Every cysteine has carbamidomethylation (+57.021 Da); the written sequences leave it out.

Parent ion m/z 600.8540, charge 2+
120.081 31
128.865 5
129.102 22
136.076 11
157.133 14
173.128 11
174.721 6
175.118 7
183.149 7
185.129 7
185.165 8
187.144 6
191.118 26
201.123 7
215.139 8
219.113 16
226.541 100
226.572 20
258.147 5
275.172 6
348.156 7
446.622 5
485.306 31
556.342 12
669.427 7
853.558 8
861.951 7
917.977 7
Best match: AFEALLAPLQK (99%)
Modifications: none
Formula: C57H93N13O15
Matched intensity: 42%
Backbone bonds with an ion: 6 of 10
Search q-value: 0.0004
Protein: Adenylyl cyclase-associated protein (FOMPIDRAFT_1110430, S8ETS5)
Residues: 135-145
Residues whose order the peaks leave open: A1-F2, A4-L5, P8-L9, Q10-K11
Peak assignments: 120.081 [imm(F)], 485.306 [y4], 191.118 [a2], 129.102 [y1-18], 219.113 [b2], 556.342 [y5], 853.558 [y8], 348.156 [b3], 669.427 [y6], 275.172 [y2], 258.147 [y2-17]

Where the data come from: Source species: Fomitopsis pinicola. The protease here was trypsin. Instrument | Orbitrap Exploris 480.